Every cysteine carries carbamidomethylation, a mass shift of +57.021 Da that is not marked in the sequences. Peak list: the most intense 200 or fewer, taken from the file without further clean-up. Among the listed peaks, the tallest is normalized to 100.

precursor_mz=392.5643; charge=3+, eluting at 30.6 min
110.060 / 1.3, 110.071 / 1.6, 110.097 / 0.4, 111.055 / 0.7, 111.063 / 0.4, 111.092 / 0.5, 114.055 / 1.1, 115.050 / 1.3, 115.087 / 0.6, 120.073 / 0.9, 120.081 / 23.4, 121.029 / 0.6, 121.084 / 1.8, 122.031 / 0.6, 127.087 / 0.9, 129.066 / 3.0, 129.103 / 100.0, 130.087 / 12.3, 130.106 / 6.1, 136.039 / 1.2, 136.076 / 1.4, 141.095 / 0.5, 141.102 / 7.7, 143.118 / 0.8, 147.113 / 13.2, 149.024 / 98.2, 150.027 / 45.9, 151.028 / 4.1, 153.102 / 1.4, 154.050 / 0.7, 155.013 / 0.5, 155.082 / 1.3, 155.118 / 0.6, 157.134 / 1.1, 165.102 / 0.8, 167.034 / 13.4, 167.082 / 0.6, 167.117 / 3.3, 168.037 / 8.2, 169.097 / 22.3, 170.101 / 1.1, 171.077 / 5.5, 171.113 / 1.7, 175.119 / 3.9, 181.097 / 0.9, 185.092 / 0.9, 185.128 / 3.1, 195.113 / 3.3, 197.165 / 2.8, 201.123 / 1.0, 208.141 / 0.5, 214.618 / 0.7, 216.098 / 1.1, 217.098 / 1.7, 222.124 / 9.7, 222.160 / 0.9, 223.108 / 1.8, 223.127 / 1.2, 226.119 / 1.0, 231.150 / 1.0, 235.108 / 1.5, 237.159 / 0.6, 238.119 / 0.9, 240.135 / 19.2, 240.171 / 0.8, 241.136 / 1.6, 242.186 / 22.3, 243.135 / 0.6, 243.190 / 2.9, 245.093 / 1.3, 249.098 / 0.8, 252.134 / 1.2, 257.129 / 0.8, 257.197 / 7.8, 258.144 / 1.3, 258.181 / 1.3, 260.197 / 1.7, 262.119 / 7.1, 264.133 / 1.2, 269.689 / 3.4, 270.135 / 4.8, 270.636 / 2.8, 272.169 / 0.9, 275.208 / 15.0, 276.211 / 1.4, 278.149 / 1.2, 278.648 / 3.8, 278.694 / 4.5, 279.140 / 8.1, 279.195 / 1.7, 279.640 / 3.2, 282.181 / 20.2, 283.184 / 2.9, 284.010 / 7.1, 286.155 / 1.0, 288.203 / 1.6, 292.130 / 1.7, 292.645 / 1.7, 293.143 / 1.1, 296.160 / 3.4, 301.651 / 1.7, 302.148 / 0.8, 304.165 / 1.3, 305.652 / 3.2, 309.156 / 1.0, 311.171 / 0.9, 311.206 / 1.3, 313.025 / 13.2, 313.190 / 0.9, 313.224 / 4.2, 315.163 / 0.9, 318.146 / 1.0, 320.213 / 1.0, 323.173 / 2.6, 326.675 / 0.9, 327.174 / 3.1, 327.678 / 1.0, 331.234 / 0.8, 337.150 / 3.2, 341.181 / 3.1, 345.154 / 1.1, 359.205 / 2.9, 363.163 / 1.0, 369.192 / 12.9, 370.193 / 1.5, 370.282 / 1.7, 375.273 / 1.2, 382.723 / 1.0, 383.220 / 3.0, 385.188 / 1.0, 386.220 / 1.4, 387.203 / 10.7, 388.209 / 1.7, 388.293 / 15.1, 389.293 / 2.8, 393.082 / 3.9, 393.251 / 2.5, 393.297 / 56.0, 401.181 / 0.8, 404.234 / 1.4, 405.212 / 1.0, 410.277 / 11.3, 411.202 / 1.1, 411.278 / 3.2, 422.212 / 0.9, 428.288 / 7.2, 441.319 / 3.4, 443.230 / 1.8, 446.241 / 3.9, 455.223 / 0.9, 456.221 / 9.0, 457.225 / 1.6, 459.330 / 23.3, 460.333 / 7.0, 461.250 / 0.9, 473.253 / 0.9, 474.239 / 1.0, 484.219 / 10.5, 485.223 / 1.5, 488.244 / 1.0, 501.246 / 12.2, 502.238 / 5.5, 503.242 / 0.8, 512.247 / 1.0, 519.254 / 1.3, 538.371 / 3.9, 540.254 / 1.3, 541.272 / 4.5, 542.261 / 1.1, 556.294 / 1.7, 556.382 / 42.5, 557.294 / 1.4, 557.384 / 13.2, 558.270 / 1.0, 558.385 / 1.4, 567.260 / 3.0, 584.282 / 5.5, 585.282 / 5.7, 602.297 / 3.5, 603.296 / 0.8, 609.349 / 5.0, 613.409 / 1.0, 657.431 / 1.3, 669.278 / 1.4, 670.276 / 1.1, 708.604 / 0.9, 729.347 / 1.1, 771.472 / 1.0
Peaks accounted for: imm. F 120.081 | imm. F+i 121.084 | y1-18 129.103 | y1-17 130.087 | y1-18+i 130.106 | y1 147.113 | b2-18 240.135 | b2-18+i 241.136 | y2-18 257.197 | b2 258.144 | y2-17 258.181 | y2 275.208 | y2+i 276.211 | y5(2+) 278.694 | y5(2+)+i 279.195 | internal PAL 282.181 | internal PAL+i 283.184 | b5-18(2+) 301.651 | internal ALK 313.224 | y6-18(2+) 320.213 | y3-18 370.282 | b3-18 387.203 | b3-18+i 388.209 | y3 388.293 | b3 405.212 | internal PALK 410.277 | internal PALK+i 411.278 | y4-18 441.319 | y4 459.330 | y4+i 460.333 | b4-18 501.246 | b4 519.254 | y5 556.382 | y5+i 557.384 | y5+2i 558.385 | b5-18 602.297 | b5-18+i 603.296 | y6 657.431 | y7 771.472
Top hit: EKFNTPALKK (very strong)
PTMs: none | Formula: C54H90N14O15 | Monoisotopic mass: 1174.6710 Da | Precursor mass error: +0.1 ppm | Backbone bonds with an ion: 8 of 9 | Order not shown by the fragments: E1-K2

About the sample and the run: The biological material was derived from Homo sapiens. Protease for the digest: trypsin. Frag. method: HCD.